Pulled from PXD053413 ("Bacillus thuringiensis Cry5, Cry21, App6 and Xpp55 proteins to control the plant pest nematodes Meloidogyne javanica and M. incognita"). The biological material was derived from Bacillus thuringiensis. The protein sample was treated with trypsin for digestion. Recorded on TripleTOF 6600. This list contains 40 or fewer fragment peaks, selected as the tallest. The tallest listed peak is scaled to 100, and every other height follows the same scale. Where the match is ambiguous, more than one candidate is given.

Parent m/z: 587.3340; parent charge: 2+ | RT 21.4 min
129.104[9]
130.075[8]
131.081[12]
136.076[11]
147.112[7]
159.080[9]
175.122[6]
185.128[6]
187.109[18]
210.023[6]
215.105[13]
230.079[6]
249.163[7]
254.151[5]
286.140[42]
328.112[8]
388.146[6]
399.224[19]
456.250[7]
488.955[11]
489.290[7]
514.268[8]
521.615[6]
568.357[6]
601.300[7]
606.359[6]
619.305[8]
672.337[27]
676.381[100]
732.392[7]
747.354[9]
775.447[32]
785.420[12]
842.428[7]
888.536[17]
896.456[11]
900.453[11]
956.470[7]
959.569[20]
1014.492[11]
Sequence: DVALVPLYQR - 0.50; DVAIVPLYQR - 0.50
Observed mass: 1172.653 Da
Matched peaks (top candidate):
- y1, 175.122
- y5, 676.381
- y6, 775.447
- y7, 888.536
- y8, 959.569
- b2, 215.105
- b3, 286.140
- b4, 399.224
- a2, 187.109
- int. AL, 185.128
- immonium Y, 136.076